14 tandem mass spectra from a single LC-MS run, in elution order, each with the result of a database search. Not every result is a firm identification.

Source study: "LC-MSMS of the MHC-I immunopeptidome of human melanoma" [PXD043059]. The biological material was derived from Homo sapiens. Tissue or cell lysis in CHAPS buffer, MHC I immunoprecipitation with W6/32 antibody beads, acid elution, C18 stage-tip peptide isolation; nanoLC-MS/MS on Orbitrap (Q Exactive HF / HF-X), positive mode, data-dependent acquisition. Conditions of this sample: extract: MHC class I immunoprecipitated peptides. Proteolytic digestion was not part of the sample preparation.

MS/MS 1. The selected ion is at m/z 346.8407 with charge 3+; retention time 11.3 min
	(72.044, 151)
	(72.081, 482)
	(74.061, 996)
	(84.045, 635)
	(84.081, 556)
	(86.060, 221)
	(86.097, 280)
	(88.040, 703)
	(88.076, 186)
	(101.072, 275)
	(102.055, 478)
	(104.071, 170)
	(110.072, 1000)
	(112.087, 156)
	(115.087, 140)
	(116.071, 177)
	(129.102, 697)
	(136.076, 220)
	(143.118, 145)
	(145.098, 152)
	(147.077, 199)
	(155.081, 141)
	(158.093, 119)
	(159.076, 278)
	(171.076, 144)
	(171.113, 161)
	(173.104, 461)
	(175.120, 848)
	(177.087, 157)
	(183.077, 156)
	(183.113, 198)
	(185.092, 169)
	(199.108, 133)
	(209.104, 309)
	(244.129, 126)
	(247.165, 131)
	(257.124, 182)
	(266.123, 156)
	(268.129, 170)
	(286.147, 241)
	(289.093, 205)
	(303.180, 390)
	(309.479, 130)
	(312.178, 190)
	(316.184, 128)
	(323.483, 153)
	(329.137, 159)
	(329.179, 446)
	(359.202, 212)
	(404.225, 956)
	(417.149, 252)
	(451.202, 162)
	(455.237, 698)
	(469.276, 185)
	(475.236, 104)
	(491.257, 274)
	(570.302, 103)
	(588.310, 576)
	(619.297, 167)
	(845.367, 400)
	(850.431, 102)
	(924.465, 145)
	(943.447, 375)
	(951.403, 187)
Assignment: NAHQPSTQR
Confidence: almost certain, 99%
Formula: C41H67N17O15; Calculated mass: 1037.5003 Da; Species: Homo sapiens; Precursor neutral mass: 1037.500 Da; Residues whose order the peaks leave open: A2-Q4
Matched peaks:
* 175.120 = y_1+
* 303.180 = y_2+
* 404.225 = y_3+
* 491.257 = y_4+
* 588.310 = y_5+
* 924.465 = y_8+
* 451.202 = b_4+
* 286.147 = y_2-NH3+
* 570.302 = y_5-H2O+
* 266.123 = b_5-NH3++
* 158.093 = a_2+
* 74.061 = imm T
* 84.045 = imm Q-NH3
* 101.072 = imm Q
* 110.072 = imm H
* 112.087 = imm R-NH3

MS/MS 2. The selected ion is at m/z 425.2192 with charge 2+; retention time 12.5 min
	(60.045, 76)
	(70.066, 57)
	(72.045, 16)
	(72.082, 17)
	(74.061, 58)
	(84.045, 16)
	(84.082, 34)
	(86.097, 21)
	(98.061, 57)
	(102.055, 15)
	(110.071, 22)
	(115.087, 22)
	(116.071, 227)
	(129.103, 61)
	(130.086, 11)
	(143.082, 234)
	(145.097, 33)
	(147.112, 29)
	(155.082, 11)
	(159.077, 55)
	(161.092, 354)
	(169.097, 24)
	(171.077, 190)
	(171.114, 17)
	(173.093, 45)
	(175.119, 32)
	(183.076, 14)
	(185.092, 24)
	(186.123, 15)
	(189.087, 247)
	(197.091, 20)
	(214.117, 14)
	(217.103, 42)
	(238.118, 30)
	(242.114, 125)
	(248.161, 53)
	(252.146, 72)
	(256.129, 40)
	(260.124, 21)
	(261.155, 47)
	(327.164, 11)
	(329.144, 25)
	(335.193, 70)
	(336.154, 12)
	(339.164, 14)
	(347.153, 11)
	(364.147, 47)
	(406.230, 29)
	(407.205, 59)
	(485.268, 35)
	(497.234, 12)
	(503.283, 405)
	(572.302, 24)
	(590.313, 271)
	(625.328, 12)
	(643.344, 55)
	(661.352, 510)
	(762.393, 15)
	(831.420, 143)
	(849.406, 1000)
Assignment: STASPASTK
Confidence: almost certain, 99%
Formula: C34H60N10O15; Calculated mass: 848.4240 Da; Species: Homo sapiens; Precursor neutral mass: 848.424 Da; Residues whose order the peaks leave open: none
Matched peaks:
* 147.112 = y_1+
* 248.161 = y_2+
* 335.193 = y_3+
* 406.230 = y_4+
* 503.283 = y_5+
* 252.146 = y_5++
* 590.313 = y_6+
* 661.352 = y_7+
* 762.393 = y_8+
* 189.087 = b_2+
* 260.124 = b_3+
* 347.153 = b_4+
* 129.103 = y_1-H2O+
* 130.086 = y_1-NH3+
* 485.268 = y_5-H2O+
* 572.302 = y_6-H2O+
* 643.344 = y_7-H2O+
* 171.077 = b_2-H2O+
* 242.114 = b_3-H2O+
* 329.144 = b_4-H2O+
* 497.234 = b_6-H2O+
* 60.045 = a_1+
* 161.092 = a_2+
* 145.097 = internal TA-CO
* 155.082 = internal TA-H2O
* 159.077 = internal AS
* 169.097 = internal PA
* 173.093 = internal TA
* 185.092 = internal SP
* 238.118 = internal ASP-H2O
* 256.129 = internal ASP
* 327.164 = internal ASPA
* 70.066 = imm P
* 74.061 = imm T
* 84.082 = imm K-NH3

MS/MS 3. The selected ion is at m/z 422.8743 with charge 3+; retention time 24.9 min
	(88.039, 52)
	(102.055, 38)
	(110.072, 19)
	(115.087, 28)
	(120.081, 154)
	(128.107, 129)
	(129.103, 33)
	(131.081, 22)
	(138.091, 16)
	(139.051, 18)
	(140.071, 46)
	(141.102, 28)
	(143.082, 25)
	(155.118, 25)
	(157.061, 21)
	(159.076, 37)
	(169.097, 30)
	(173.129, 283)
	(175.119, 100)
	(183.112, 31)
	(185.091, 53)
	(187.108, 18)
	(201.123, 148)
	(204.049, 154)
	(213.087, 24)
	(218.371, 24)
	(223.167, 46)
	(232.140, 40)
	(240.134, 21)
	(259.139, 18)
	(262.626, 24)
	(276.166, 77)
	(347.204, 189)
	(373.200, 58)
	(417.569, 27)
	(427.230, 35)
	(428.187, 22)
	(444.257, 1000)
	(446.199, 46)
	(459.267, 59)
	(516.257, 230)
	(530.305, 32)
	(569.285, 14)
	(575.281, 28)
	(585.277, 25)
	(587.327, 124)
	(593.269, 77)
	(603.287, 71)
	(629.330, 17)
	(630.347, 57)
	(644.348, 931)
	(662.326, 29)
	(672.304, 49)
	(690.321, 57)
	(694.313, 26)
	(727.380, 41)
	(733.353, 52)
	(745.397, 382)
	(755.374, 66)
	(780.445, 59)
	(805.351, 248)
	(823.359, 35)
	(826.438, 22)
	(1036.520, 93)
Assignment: ETFRSSDPATR
Confidence: almost certain, 99%
Formula: C52H83N17O20; Calculated mass: 1265.6000 Da; Species: Homo sapiens; Precursor neutral mass: 1265.601 Da; Residues whose order the peaks leave open: F3-R4, S5-D7
Matched peaks:
* 175.119 = y_1+
* 276.166 = y_2+
* 347.204 = y_3+
* 444.257 = y_4+
* 733.353 = y_7+
* 1036.520 = y_9+
* 569.285 = y_10++
* 823.359 = b_7+
* 259.139 = y_2-NH3+
* 427.230 = y_4-NH3+
* 213.087 = b_2-H2O+
* 516.257 = b_4-H2O+
* 603.287 = b_5-H2O+
* 690.321 = b_6-H2O+
* 805.351 = b_7-H2O+
* 102.055 = a_1+
* 141.102 = internal PA-CO
* 169.097 = internal PA
* 446.199 = internal RSSD
* 88.039 = imm D
* 120.081 = imm F
Further peaks fit a co-eluting peptide: VTGGANLGR [z=2] - b_2+ 201.123, y_2+ 232.140, y_4+ 459.267, y_5+ 530.305, y_6+ 587.327, y_7+ 644.348, y_8+ 745.397

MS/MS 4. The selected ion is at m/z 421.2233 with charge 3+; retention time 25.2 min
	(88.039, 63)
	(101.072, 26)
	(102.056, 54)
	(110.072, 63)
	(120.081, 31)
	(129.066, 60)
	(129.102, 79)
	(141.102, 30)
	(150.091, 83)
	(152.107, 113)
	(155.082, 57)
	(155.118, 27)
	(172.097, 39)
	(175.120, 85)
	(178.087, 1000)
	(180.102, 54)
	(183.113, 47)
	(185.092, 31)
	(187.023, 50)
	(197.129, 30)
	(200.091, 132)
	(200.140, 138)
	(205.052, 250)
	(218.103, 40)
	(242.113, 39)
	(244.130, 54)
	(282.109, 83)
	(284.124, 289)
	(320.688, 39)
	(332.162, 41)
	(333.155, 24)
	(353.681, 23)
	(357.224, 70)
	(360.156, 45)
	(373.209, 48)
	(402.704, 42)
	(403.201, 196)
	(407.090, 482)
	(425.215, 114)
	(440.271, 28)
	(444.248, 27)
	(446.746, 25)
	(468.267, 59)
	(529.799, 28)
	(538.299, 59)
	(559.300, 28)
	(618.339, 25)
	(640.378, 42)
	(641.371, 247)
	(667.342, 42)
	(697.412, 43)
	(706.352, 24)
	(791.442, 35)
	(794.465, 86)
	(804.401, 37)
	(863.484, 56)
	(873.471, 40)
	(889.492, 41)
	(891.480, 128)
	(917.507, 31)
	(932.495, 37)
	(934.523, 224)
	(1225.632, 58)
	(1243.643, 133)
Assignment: ETVKHEISYR
Confidence: highly likely, 90%
Formula: C55H88N16O18; Calculated mass: 1260.6463 Da; Species: Homo sapiens; Precursor neutral mass: 1260.648 Da; Residues whose order the peaks leave open: E1-V3, S8-Y9
Matched peaks:
* 175.120 = y_1+
* 425.215 = y_3+
* 538.299 = y_4+
* 667.342 = y_5+
* 804.401 = y_6+
* 402.704 = y_6++
* 932.495 = y_7+
* 706.352 = b_6-H2O+
* 353.681 = b_6-H2O++
* 102.056 = a_1+
* 110.072 = imm H

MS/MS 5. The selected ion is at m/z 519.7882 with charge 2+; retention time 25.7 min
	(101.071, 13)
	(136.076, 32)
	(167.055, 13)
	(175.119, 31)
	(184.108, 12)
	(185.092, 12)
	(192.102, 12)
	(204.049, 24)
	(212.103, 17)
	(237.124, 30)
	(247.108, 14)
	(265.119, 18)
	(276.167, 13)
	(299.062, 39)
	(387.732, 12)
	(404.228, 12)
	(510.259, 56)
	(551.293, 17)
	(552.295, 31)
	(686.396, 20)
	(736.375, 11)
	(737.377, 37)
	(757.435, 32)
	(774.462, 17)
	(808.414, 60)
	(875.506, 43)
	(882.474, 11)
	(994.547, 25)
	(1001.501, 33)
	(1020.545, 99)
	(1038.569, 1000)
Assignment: YTASVVRSR
Confidence: highly likely, 90%
Formula: C44H75N15O14; Calculated mass: 1037.5618 Da; Species: Homo sapiens; Precursor neutral mass: 1037.562 Da; Residues whose order the peaks leave open: A3-S8
Matched peaks:
* 175.119 = y_1+
* 774.462 = y_7+
* 387.732 = y_7++
* 875.506 = y_8+
* 265.119 = b_2+
* 686.396 = y_6-NH3+
* 757.435 = y_7-NH3+
* 247.108 = b_2-H2O+
* 237.124 = a_2+
* 1038.569 = parent+
* 136.076 = imm Y

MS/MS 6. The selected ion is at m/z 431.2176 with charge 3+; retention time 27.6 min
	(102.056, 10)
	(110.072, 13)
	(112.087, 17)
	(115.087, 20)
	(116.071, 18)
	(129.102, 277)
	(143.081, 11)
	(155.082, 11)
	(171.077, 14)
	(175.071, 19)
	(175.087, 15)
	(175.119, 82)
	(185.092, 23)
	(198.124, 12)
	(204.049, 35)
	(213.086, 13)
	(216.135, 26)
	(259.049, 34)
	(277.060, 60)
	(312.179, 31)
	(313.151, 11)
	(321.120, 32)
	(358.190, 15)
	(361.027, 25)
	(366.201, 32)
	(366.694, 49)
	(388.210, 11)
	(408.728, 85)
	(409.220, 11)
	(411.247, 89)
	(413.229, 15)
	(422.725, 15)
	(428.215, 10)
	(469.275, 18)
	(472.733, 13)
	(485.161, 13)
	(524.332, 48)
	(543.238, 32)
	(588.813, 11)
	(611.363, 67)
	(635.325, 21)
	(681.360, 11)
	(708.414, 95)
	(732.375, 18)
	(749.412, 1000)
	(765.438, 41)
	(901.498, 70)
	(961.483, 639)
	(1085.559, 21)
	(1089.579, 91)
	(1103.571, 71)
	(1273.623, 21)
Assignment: DSKPDPSRSFR
Confidence: almost certain, 99%
Formula: C54H86N18O19; Calculated mass: 1290.6317 Da; Species: Homo sapiens; Precursor neutral mass: 1290.631 Da; Residues whose order the peaks leave open: P6-R8, S9-F10
Matched peaks:
* 175.119 = y_1+
* 409.220 = y_3+
* 749.412 = y_6+
* 961.483 = y_8+
* 1089.579 = y_9+
* 588.813 = y_10++
* 428.215 = b_4+
* 543.238 = b_5+
* 635.325 = y_5-NH3+
* 732.375 = y_6-NH3+
* 366.201 = y_6-H2O++
* 366.694 = y_6-NH3++
* 472.733 = y_8-NH3++
* 313.151 = b_3-H2O+
* 175.071 = a_2+
* 185.092 = internal PS
* 198.124 = internal SK-H2O
* 213.086 = internal PD
* 216.135 = internal SK
* 112.087 = imm R-NH3

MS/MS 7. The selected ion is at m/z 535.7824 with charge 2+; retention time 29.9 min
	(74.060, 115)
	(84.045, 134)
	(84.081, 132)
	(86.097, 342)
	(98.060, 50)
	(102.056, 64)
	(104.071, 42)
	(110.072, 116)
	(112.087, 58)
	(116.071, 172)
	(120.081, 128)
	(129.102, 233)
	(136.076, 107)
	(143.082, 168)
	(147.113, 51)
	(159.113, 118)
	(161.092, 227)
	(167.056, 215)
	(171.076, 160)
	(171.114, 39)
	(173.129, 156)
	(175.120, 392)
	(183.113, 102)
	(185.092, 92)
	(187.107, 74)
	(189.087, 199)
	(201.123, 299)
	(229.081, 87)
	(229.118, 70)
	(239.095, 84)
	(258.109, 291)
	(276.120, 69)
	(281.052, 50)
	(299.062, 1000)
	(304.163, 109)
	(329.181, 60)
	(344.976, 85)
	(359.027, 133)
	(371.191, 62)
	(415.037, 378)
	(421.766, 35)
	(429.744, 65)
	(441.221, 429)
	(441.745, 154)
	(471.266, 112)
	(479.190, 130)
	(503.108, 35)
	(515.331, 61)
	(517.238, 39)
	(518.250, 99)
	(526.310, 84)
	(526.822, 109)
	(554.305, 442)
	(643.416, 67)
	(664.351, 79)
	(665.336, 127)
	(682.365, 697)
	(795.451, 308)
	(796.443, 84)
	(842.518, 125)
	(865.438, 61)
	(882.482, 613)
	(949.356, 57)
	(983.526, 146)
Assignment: STSIQIHER
Confidence: more likely than not, 80%
Competing matches: STSLQIHER, less likely, 20%
These differ only by I and L, which have the same mass.
Precursor neutral mass: 1069.550 Da
Matched peaks, assuming the first:
* 175.120 = y_1+
* 304.163 = y_2+
* 441.221 = y_3+
* 554.305 = y_4+
* 682.365 = y_5+
* 795.451 = y_6+
* 882.482 = y_7+
* 441.745 = y_7++
* 983.526 = y_8+
* 189.087 = b_2+
* 276.120 = b_3+
* 664.351 = y_5-H2O+
* 665.336 = y_5-NH3+
* 171.076 = b_2-H2O+
* 258.109 = b_3-H2O+
* 371.191 = b_4-H2O+
* 161.092 = a_2+
* 173.129 = internal SI-CO
* 183.113 = internal SI-H2O
* 201.123 = internal SI
* 329.181 = internal SIQ
* 74.060 = imm T
* 84.045 = imm E-H2O
* 86.097 = imm L/I
* 102.056 = imm E
* 110.072 = imm H
* 112.087 = imm R-NH3

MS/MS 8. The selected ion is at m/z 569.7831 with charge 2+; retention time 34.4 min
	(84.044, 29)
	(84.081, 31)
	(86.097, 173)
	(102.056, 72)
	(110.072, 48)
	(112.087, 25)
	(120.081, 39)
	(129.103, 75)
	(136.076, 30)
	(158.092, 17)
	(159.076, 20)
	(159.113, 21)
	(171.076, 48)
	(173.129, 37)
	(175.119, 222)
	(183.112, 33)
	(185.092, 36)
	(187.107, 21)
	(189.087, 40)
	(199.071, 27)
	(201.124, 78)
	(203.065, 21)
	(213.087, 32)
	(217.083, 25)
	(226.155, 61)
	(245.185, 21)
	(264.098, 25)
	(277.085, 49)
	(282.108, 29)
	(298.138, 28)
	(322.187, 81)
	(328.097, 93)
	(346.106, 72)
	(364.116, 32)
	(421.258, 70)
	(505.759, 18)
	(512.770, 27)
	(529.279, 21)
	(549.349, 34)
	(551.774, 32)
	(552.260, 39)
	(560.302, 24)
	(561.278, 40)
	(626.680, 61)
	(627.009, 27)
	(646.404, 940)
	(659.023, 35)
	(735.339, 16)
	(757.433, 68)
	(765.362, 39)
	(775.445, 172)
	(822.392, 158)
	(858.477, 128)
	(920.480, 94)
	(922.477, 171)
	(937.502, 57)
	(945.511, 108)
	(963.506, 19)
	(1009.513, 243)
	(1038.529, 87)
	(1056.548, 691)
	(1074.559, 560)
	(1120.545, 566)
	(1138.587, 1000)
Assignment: ESM(ox)EPKVFR
Confidence: almost certain, 99%
Formula: C49H79N13O16S; Calculated mass: 1137.5488 Da; Species: Homo sapiens; Precursor neutral mass: 1137.552 Da; Residues whose order the peaks leave open: none
Matched peaks:
* 175.119 = y_1+
* 322.187 = y_2+
* 421.258 = y_3+
* 549.349 = y_4+
* 646.404 = y_5+
* 775.445 = y_6+
* 922.477 = y_7+
* 1009.513 = y_8+
* 217.083 = b_2+
* 364.116 = b_3+
* 158.092 = y_1-NH3+
* 757.433 = y_6-H2O+
* 858.477 = y_7-CH4SO+
* 945.511 = y_8-CH4SO+
* 199.071 = b_2-H2O+
* 346.106 = b_3-H2O+
* 102.056 = a_1+
* 189.087 = a_2+
* 561.278 = parent-NH3++
* 84.044 = imm E-H2O
* 84.081 = imm K-NH3
* 112.087 = imm R-NH3
* 120.081 = imm F

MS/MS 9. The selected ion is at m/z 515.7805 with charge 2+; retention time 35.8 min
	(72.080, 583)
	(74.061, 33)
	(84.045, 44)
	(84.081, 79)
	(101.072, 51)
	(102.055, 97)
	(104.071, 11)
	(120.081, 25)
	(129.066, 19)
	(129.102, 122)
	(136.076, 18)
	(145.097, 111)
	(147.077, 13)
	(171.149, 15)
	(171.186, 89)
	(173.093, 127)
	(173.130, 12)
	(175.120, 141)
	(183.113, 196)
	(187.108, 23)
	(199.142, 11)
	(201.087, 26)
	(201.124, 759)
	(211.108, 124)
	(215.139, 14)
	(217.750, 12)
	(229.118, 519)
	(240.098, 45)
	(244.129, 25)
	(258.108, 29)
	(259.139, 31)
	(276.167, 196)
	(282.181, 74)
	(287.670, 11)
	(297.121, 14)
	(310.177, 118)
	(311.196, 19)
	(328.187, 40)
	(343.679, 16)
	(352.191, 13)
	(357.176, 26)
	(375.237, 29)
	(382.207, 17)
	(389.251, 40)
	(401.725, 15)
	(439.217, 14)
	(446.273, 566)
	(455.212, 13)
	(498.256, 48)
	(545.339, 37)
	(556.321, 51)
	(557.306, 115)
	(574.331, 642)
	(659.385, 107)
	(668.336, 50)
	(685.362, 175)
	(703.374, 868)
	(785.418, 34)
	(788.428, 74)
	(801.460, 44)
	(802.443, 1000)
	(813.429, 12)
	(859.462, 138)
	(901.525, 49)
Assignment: EVVEQGITR
Confidence: almost certain, 99%
Formula: C43H75N13O16; Calculated mass: 1029.5455 Da; Species: Homo sapiens; Precursor neutral mass: 1029.546 Da; Residues whose order the peaks leave open: E1-V2
Matched peaks:
* 175.120 = y_1+
* 276.167 = y_2+
* 389.251 = y_3+
* 446.273 = y_4+
* 574.331 = y_5+
* 287.670 = y_5++
* 703.374 = y_6+
* 352.191 = y_6++
* 802.443 = y_7+
* 401.725 = y_7++
* 229.118 = b_2+
* 328.187 = b_3+
* 259.139 = y_2-NH3+
* 556.321 = y_5-H2O+
* 557.306 = y_5-NH3+
* 685.362 = y_6-H2O+
* 343.679 = y_6-NH3++
* 785.418 = y_7-NH3+
* 211.108 = b_2-H2O+
* 310.177 = b_3-H2O+
* 439.217 = b_4-H2O+
* 102.055 = a_1+
* 201.124 = a_2+
* 171.149 = internal VV-CO
* 199.142 = internal VV
* 215.139 = internal IT
* 240.098 = internal EQ-H2O
* 258.108 = internal EQ
* 357.176 = internal VEQ
* 72.080 = imm V
* 74.061 = imm T
* 84.045 = imm E-H2O
* 101.072 = imm Q

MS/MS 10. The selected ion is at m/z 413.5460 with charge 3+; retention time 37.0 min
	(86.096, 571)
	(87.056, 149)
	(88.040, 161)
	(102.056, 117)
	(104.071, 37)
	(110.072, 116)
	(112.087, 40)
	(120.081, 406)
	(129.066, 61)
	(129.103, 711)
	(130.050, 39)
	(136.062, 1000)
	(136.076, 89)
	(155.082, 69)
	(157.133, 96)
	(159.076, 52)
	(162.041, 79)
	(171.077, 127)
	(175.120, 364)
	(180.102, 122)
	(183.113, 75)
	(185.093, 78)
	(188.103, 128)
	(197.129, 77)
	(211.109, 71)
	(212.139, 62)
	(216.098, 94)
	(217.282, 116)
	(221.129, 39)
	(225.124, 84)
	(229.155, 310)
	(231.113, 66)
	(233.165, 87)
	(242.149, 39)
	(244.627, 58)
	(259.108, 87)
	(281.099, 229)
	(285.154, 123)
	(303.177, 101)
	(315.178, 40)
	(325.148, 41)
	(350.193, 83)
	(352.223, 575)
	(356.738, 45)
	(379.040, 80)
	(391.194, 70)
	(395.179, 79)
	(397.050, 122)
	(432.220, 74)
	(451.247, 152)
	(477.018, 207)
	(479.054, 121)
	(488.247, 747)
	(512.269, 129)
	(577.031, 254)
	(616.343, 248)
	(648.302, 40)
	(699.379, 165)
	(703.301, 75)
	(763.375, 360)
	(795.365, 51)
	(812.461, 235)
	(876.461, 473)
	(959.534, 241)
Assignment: NTFLM(ox)KPSER
Confidence: almost certain, 99%
Formula: C53H87N15O17S; Calculated mass: 1237.6125 Da; Species: Homo sapiens; Precursor neutral mass: 1237.616 Da; Residues whose order the peaks leave open: N1-T2, S8-E9
Matched peaks:
* 175.120 = y_1+
* 391.194 = y_3+
* 488.247 = y_4+
* 244.627 = y_4++
* 616.343 = y_5+
* 763.375 = y_6+
* 876.461 = y_7+
* 512.269 = y_8++
* 216.098 = b_2+
* 699.379 = y_6-CH4SO+
* 812.461 = y_7-CH4SO+
* 959.534 = y_8-CH4SO+
* 87.056 = a_1+
* 188.103 = a_2+
* 86.096 = imm L/I
* 102.056 = imm E
* 112.087 = imm R-NH3
* 120.081 = imm F

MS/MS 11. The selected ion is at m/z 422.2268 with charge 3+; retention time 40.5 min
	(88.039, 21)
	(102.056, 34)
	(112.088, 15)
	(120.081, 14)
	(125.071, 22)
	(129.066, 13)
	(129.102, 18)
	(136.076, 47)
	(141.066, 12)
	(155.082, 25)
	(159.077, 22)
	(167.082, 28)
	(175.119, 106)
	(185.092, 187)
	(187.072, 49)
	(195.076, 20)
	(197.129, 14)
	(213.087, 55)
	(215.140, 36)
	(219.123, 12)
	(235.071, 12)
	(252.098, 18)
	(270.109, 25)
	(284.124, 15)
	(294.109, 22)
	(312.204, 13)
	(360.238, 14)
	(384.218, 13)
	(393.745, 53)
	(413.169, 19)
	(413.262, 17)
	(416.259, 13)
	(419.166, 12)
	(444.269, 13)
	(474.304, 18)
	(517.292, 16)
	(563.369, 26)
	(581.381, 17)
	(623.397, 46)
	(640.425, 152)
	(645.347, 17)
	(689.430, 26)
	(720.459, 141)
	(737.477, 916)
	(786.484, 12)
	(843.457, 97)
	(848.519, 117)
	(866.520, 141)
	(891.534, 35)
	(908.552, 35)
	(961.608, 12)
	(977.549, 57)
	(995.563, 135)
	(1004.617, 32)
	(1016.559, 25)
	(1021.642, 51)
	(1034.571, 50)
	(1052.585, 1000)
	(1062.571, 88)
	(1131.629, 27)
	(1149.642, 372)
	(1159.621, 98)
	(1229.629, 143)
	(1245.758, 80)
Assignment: DPGEEPPIVRR
Confidence: almost certain, 99%
Formula: C54H89N17O18; Calculated mass: 1263.6571 Da; Species: Homo sapiens; Precursor neutral mass: 1263.659 Da; Residues whose order the peaks leave open: P7-R10
Matched peaks:
* 175.119 = y_1+
* 640.425 = y_5+
* 737.477 = y_6+
* 866.520 = y_7+
* 995.563 = y_8+
* 1052.585 = y_9+
* 1149.642 = y_10+
* 213.087 = b_2+
* 270.109 = b_3+
* 413.262 = y_3-NH3+
* 623.397 = y_5-NH3+
* 312.204 = y_5-NH3++
* 977.549 = y_8-H2O+
* 1034.571 = y_9-H2O+
* 1131.629 = y_10-H2O+
* 195.076 = b_2-H2O+
* 252.098 = b_3-H2O+
* 88.039 = a_1+
* 185.092 = a_2+
* 155.082 = internal PG
* 159.077 = internal GE-CO
* 187.072 = internal GE
* 284.124 = internal PGE
* 413.169 = internal PGEE
* 563.369 = internal PPIVR
* 102.056 = imm E
* 112.088 = imm R-NH3

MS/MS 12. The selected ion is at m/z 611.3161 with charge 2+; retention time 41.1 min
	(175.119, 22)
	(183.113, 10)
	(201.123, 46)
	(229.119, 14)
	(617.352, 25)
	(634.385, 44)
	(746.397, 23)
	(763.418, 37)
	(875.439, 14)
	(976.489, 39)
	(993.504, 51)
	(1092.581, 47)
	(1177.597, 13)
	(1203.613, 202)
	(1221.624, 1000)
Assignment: EVTEEGVRFR
Confidence: almost certain, 99%
Formula: C52H84N16O18; Calculated mass: 1220.6149 Da; Species: Homo sapiens; Precursor neutral mass: 1220.618 Da; Residues whose order the peaks leave open: T3-E4, G6-F9
Matched peaks:
* 175.119 = y_1+
* 634.385 = y_5+
* 763.418 = y_6+
* 993.504 = y_8+
* 1092.581 = y_9+
* 229.119 = b_2+
* 617.352 = y_5-NH3+
* 746.397 = y_6-NH3+
* 875.439 = y_7-NH3+
* 976.489 = y_8-NH3+
* 201.123 = a_2+
* 1221.624 = parent+

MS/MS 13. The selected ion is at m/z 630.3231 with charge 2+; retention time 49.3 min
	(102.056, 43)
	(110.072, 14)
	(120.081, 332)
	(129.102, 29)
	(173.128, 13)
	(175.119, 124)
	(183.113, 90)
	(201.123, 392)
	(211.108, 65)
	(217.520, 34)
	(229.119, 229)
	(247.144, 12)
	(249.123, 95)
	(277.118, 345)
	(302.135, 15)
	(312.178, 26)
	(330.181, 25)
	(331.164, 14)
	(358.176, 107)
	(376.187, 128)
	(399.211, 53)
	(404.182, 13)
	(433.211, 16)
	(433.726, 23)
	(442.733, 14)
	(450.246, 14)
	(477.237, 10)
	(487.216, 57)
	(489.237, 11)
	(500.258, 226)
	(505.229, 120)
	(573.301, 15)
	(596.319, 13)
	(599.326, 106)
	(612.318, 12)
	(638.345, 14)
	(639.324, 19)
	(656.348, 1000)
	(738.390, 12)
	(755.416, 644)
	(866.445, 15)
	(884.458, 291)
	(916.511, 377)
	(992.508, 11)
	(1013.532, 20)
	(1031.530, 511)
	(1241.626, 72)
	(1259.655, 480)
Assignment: EVFEVGVTSHR
Confidence: almost certain, 99%
Formula: C55H86N16O18; Calculated mass: 1258.6306 Da; Species: Homo sapiens; Precursor neutral mass: 1258.632 Da; Residues whose order the peaks leave open: E1-V2
Matched peaks:
* 175.119 = y_1+
* 312.178 = y_2+
* 399.211 = y_3+
* 500.258 = y_4+
* 599.326 = y_5+
* 656.348 = y_6+
* 755.416 = y_7+
* 884.458 = y_8+
* 442.733 = y_8++
* 1031.530 = y_9+
* 229.119 = b_2+
* 376.187 = b_3+
* 505.229 = b_4+
* 639.324 = y_6-NH3+
* 738.390 = y_7-NH3+
* 866.445 = y_8-H2O+
* 433.726 = y_8-H2O++
* 211.108 = b_2-H2O+
* 358.176 = b_3-H2O+
* 487.216 = b_4-H2O+
* 102.056 = a_1+
* 201.123 = a_2+
* 477.237 = a_4+
* 247.144 = internal VF
* 249.123 = internal FE-CO
* 277.118 = internal FE
* 433.211 = internal FEVG
* 110.072 = imm H
* 120.081 = imm F

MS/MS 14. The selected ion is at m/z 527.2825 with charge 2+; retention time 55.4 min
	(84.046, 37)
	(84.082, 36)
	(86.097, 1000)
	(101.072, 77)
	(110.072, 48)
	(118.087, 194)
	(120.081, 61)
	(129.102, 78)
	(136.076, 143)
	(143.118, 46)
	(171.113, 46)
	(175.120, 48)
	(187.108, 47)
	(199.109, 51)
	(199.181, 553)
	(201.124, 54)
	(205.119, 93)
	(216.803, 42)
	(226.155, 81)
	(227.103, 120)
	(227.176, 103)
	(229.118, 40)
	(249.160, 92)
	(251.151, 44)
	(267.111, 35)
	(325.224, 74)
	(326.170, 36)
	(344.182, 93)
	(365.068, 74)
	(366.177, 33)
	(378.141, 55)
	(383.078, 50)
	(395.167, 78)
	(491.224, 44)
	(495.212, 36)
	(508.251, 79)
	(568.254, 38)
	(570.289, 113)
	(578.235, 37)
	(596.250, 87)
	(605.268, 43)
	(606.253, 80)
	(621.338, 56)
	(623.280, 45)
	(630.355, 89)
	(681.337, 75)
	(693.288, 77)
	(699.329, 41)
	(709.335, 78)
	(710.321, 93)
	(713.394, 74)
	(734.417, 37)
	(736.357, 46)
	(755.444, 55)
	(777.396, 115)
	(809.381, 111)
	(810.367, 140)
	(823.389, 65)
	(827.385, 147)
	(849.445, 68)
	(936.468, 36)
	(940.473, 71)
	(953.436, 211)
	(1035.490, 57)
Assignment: LLQEHLDSV
Confidence: almost certain, 99%
Formula: C46H76N12O16; Calculated mass: 1052.5502 Da; Species: Homo sapiens; Precursor neutral mass: 1052.550 Da; Residues whose order the peaks leave open: none
Matched peaks:
* 118.087 = y_1+
* 205.119 = y_2+
* 570.289 = y_5+
* 699.329 = y_6+
* 827.385 = y_7+
* 940.473 = y_8+
* 227.176 = b_2+
* 621.338 = b_5+
* 734.417 = b_6+
* 849.445 = b_7+
* 936.468 = b_8+
* 187.108 = y_2-H2O+
* 809.381 = y_7-H2O+
* 810.367 = y_7-NH3+
* 199.181 = a_2+
* 201.124 = internal LD-CO
* 229.118 = internal LD
* 251.151 = internal HL
* 267.111 = internal EH
* 366.177 = internal HLD
* 395.167 = internal QEH
* 508.251 = internal LQEH
* 86.097 = imm L/I
* 101.072 = imm Q
* 110.072 = imm H